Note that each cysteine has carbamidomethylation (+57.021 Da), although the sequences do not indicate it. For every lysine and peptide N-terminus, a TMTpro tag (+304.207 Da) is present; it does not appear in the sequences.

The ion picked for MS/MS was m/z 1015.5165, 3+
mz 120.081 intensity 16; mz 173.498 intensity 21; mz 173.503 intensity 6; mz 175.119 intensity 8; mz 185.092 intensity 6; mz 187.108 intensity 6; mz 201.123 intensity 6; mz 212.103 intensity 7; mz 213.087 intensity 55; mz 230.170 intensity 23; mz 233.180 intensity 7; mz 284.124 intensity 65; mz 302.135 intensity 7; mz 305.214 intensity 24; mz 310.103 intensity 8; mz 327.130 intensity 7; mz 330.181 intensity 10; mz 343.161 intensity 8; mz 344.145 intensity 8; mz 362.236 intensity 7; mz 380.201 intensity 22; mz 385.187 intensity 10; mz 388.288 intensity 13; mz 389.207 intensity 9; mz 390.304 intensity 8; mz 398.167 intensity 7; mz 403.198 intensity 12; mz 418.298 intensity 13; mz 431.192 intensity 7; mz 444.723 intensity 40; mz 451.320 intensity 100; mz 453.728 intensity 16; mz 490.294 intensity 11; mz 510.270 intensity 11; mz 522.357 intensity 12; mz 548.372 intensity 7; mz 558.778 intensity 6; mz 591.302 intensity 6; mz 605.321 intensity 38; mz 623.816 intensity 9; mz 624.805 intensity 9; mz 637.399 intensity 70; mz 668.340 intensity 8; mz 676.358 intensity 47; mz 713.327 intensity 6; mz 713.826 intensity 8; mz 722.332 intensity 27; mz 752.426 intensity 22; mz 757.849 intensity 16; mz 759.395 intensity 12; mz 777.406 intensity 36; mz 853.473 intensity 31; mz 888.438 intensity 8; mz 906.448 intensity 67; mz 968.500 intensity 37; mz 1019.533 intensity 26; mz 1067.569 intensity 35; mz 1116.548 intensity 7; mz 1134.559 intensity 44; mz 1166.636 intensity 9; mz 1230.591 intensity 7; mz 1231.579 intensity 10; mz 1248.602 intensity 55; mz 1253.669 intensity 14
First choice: GQDATELDNPDAFLSVVDTDWK
Assignment confidence: confident, 99%
Formula: C122[13C]14H208N28[15N]4O46
Calculated monoisotopic mass: 3043.5272 Da
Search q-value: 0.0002
Neutral mass: 3043.528 Da
Fragment matches: y1 (451.320), y2 (637.399), y3 (752.426), y4 (853.473), y5 (968.500), y6 (1067.569), y7 (1166.636), y8 (1253.669), b1 (362.236), b2 (490.294), b3 (605.321), b4 (676.358), b5 (777.406), b6 (906.448), b7 (1019.533), b8 (1134.559), b9 (1248.602), b5-H2O (759.395), b6-H2O (888.438), b8-H2O (1116.548), b9-H2O (1230.591), b9-NH3 (1231.579), int. PD-CO (185.092), int. SV (187.108), int. LS (201.123), int. NP (212.103), int. PD (213.087), int. PDA (284.124), int. ATE (302.135), int. DNP (327.130), int. LDN (343.161), int. NPDA (398.167), int. PDAF (431.192), F immonium (120.081), intact tag (305.214)

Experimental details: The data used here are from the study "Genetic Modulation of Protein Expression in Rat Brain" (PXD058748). The sample material stems from Rattus norvegicus. Conditions of this sample: material: whole brain. Protein digestion was performed with trypsin. Instrument: Orbitrap Fusion; fragmentation: HCD.